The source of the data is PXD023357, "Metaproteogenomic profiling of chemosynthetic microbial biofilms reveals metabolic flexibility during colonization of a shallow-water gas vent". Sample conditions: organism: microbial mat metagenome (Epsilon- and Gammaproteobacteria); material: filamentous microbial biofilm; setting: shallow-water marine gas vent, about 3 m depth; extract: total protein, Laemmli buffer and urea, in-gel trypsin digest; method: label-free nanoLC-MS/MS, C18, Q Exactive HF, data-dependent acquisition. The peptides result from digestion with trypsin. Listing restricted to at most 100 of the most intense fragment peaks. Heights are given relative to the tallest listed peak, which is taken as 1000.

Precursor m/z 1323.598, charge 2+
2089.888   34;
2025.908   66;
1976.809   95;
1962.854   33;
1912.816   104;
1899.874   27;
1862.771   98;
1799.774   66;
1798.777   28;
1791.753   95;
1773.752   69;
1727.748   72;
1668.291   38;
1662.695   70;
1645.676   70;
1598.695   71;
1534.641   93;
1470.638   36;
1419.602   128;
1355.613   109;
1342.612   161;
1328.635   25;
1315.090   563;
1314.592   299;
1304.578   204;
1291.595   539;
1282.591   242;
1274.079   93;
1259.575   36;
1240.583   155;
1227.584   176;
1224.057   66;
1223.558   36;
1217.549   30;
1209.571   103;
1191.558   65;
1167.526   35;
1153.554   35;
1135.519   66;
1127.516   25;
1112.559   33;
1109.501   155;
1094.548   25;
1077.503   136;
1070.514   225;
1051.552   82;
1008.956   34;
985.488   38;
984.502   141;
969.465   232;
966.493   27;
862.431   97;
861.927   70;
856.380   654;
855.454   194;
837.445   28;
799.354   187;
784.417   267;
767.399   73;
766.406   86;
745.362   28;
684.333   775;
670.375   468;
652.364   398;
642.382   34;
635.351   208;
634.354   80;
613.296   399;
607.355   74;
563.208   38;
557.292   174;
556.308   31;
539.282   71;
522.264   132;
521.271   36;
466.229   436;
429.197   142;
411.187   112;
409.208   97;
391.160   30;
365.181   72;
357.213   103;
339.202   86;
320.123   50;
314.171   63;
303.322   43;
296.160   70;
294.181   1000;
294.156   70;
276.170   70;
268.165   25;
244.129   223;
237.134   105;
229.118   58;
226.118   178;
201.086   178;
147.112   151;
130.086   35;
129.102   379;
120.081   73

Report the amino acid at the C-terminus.
K, that is, lysine.

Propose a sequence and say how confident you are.
#1 EALDKLNAEQDDSM[+15.9949]TLGDAFGDFK - 0.99

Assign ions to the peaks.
[(120.081, "imm. F"), (129.102, "y1-H2O"), (130.086, "y1-NH3"), (147.112, "y1"), (201.086, "b2"), (229.118, "internal LD"), (244.129, "internal DK"), (276.170, "y2-H2O"), (294.181, "y2"), (296.160, "b3-H2O"), (314.171, "b3"), (320.123, "internal FGD"), (357.213, "internal LDK"), (391.160, "internal GDAF"), (409.208, "y3"), (411.187, "b4-H2O"), (429.197, "b4"), (466.229, "y4"), (539.282, "b5-H2O"), (557.292, "b5"), (613.296, "y5"), (642.382, "a6"), (652.364, "b6-H2O"), (670.375, "b6"), (684.333, "y6"), (766.406, "b7-H2O"), (767.399, "b7-NH3"), (784.417, "b7"), (799.354, "y7"), (837.445, "b8-H2O"), (855.454, "b8"), (856.380, "y8"), (966.493, "b9-H2O"), (969.465, "y9"), (984.502, "b9"), (1070.514, "y10"), (1077.503, "y20-CH4SO(2+)"), (1094.548, "b10-H2O"), (1109.501, "y20(2+)"), (1112.559, "b10"), (1153.554, "y11-CH4SO"), (1191.558, "y22-CH4SO(2+)"), (1209.571, "b11-H2O"), (1217.549, "y11"), (1223.558, "y22(2+)"), (1224.057, "y22(2+) 13C"), (1227.584, "b11"), (1240.583, "y12-CH4SO"), (1291.595, "precursor-CH4SO(2+)"), (1304.578, "y12"), (1314.592, "precursor-H2O(2+)"), (1315.090, "precursor-NH3(2+)"), (1342.612, "b12"), (1355.613, "y13-CH4SO"), (1419.602, "y13"), (1470.638, "y14-CH4SO"), (1534.641, "y14"), (1598.695, "y15-CH4SO"), (1645.676, "y15-NH3"), (1662.695, "y15"), (1798.777, "y17-CH4SO"), (1862.771, "y17"), (1912.816, "y18-CH4SO"), (1962.854, "b18"), (1976.809, "y18"), (2025.908, "y19-CH4SO"), (2089.888, "y19")]

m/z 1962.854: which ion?
The signal at m/z 1962.854 corresponds to b18, namely the first 18 residues (EALDKLNAEQDDSMTLGD), charge 1+.